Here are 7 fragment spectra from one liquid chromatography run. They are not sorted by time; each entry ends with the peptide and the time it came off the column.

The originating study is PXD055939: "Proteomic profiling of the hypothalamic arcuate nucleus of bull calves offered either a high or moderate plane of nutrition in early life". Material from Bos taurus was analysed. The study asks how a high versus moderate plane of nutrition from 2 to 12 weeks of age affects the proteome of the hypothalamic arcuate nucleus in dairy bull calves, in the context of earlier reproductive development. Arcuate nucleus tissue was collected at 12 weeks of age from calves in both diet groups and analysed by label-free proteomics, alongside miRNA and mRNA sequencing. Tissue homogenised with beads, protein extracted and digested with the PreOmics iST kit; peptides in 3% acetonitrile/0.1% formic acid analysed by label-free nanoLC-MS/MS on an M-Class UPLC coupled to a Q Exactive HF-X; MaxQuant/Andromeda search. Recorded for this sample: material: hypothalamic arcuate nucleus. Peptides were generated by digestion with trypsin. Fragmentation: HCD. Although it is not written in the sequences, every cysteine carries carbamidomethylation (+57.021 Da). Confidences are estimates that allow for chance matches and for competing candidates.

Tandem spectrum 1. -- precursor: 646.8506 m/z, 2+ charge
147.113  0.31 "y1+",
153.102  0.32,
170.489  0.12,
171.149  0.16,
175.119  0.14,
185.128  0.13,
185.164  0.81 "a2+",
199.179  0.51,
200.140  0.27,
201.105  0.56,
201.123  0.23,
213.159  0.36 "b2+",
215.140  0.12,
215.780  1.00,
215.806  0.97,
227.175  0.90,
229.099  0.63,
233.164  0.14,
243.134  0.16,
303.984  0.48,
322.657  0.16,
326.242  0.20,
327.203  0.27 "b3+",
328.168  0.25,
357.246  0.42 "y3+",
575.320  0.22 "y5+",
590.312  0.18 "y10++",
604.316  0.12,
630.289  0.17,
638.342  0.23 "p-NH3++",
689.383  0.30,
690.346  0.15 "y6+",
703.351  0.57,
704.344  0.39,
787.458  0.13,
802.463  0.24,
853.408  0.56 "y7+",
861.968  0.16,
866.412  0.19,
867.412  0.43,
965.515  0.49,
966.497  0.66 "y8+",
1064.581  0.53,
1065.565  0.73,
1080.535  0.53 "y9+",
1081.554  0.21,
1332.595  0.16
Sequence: LVNIYDSMPLK (90%) / PMVYLVNLSEK (10%)
The evidence is split between these peptides.
tR = 79.7 min

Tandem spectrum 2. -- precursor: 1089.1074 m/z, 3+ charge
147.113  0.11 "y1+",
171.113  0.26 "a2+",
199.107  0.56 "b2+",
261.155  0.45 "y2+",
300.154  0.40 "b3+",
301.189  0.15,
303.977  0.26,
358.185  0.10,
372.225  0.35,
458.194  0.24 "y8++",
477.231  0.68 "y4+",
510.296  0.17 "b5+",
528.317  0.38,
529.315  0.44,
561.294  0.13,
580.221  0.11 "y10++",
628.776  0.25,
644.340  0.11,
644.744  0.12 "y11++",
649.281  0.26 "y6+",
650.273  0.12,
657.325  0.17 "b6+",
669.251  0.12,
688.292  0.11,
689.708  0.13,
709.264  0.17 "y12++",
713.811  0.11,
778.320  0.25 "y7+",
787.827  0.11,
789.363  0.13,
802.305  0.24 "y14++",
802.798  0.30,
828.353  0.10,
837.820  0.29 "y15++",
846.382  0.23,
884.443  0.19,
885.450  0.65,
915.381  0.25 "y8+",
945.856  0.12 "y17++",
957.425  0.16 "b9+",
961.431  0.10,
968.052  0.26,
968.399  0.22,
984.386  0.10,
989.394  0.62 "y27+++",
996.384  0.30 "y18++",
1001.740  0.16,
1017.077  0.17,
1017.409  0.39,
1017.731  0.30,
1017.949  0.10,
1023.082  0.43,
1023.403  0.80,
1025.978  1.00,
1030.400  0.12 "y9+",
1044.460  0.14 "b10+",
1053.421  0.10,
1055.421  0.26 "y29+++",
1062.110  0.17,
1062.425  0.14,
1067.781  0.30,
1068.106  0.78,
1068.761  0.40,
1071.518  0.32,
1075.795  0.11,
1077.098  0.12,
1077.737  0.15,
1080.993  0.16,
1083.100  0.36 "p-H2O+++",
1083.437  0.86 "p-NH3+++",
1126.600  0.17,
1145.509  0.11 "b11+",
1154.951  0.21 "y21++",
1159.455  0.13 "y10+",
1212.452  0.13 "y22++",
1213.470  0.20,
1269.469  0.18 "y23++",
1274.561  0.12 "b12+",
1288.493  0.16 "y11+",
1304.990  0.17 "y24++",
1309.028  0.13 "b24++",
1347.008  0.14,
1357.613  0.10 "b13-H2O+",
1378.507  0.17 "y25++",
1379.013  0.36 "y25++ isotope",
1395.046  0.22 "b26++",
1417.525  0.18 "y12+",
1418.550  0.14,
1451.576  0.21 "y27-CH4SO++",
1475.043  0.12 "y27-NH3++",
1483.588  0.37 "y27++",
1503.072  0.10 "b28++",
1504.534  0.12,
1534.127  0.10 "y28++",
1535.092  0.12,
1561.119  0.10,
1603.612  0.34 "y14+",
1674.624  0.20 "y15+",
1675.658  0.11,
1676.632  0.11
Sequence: TPTPLM[Oxidation]ANDSTETSEAGEEEEDHEGDSENK (99%)
tR = 36.0 min

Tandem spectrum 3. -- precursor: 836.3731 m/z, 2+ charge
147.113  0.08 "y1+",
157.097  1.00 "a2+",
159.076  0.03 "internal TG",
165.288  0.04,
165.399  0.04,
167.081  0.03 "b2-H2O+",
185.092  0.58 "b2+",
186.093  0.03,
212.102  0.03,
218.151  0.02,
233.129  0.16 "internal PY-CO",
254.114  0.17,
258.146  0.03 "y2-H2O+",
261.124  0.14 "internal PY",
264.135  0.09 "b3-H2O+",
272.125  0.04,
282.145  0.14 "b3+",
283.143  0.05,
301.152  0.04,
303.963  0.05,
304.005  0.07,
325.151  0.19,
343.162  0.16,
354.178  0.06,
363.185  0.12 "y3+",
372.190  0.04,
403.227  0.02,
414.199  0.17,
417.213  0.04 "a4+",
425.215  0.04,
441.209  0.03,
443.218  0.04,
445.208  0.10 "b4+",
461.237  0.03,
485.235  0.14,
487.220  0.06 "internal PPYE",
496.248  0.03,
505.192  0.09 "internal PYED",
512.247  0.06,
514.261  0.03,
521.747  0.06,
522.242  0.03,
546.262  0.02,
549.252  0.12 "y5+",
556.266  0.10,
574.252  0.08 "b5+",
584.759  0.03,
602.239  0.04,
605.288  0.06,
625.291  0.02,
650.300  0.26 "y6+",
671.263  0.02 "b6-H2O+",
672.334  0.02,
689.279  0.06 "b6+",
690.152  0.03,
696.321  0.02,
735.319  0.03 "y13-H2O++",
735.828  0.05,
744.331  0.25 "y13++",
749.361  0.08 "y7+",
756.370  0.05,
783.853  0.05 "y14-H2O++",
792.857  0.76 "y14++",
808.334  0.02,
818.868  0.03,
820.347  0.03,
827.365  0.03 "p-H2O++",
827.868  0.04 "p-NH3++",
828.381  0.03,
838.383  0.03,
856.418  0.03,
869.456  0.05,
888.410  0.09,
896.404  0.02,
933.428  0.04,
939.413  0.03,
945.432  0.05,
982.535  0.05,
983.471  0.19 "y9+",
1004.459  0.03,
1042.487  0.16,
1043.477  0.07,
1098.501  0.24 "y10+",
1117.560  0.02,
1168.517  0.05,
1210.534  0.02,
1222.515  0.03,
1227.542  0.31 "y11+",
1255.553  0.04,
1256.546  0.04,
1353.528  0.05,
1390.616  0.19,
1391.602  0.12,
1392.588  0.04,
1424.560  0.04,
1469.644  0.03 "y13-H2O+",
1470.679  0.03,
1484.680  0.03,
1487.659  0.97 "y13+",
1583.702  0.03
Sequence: SPPYEDFSVTGESEK (99%)
tR = 56.5 min

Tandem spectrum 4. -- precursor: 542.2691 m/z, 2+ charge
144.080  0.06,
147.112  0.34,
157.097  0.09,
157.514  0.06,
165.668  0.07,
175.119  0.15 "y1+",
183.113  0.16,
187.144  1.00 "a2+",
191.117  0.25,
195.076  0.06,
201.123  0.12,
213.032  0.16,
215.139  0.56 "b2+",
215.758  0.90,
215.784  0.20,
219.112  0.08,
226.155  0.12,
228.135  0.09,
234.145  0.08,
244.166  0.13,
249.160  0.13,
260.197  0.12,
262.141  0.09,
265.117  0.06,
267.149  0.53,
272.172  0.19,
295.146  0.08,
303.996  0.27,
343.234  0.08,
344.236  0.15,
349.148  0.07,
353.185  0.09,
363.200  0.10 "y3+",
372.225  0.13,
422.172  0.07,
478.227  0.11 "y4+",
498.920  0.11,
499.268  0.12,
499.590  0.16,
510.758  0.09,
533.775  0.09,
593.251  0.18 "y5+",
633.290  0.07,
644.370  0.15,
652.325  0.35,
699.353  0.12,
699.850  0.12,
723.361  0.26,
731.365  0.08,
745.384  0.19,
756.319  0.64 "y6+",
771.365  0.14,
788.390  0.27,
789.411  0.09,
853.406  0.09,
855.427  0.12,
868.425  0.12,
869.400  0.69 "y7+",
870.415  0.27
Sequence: TLIYDDTSR (99%)
tR = 37.5 min

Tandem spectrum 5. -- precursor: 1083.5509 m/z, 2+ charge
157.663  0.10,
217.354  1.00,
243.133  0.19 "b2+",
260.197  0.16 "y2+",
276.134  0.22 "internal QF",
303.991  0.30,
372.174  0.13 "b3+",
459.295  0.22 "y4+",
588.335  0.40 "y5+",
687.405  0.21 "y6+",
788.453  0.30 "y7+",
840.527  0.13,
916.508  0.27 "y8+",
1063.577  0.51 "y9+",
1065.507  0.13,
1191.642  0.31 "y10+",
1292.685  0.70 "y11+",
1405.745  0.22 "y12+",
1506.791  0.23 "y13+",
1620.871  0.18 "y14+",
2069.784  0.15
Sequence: LEESSNTLTQFQTVEAQLK (99%)
tR = 82.1 min

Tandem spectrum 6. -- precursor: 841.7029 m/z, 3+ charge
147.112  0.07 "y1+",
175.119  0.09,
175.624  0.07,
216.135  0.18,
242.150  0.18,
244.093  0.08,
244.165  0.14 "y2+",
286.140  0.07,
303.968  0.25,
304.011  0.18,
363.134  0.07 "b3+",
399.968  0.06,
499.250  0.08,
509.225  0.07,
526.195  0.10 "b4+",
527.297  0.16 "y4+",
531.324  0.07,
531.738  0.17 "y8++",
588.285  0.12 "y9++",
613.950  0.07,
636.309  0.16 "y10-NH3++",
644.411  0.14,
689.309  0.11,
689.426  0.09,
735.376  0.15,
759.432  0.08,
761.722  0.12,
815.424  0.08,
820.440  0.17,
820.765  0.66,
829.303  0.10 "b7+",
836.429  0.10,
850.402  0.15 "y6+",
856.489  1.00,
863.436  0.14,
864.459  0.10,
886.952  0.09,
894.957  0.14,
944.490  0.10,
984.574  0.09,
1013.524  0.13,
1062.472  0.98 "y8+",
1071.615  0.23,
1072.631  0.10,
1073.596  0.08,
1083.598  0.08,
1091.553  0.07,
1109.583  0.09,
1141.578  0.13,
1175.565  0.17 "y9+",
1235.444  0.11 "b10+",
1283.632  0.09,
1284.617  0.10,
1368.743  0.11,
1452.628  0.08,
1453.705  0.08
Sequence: SQM[Oxidation]YSTDYDQILPDCYPWPK (99%)
tR = 90.6 min

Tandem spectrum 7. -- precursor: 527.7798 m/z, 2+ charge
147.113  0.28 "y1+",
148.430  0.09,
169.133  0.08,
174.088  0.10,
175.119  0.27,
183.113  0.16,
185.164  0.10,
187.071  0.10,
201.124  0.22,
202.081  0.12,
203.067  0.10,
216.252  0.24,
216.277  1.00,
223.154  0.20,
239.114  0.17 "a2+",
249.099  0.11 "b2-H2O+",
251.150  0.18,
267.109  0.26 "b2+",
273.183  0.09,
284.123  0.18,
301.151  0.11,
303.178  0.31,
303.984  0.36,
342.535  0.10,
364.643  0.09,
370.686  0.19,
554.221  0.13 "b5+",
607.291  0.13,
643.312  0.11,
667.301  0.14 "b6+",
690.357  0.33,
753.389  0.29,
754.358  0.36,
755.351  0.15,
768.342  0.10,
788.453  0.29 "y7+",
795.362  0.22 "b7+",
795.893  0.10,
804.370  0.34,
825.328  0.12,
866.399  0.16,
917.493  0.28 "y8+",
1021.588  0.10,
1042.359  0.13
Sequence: HEASELQIK (99%)
tR = 27.4 min